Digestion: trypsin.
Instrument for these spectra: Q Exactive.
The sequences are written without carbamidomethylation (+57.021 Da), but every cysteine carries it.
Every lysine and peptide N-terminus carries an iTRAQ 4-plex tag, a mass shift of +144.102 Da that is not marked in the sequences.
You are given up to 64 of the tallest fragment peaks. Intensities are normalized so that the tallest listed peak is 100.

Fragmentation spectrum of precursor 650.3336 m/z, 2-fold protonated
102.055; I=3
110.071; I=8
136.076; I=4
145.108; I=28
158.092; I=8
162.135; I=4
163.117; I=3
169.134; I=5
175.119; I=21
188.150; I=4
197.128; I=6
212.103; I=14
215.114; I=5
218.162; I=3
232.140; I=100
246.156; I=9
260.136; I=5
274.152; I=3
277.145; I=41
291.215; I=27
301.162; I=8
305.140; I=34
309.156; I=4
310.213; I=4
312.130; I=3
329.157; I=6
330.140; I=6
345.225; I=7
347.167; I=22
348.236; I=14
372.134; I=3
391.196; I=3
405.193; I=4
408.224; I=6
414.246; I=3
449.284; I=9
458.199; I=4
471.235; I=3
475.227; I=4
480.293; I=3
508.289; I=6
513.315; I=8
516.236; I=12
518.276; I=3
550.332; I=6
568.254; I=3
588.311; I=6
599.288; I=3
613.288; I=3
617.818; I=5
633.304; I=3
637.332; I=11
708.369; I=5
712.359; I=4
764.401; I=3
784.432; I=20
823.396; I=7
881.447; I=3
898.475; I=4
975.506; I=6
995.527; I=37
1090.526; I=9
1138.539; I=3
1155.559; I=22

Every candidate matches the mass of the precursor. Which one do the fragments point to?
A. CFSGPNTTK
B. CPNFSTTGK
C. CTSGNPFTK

Final answer: B, CPNFSTTGK.

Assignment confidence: 0.99
Identified fragments: 291.215 [y1 +K] | 348.236 [y2 +G] | 449.284 [y3 +T] | 550.332 [y4 +T] | 784.432 [y6 +FS] | 898.475 [y7 +N] | 995.527 [y8 +P] | 305.140 [b1 +C] | 516.236 [b3 +PN] | 881.447 [y7-NH3] | 277.145 [a1] | 145.108 [cleaved tag]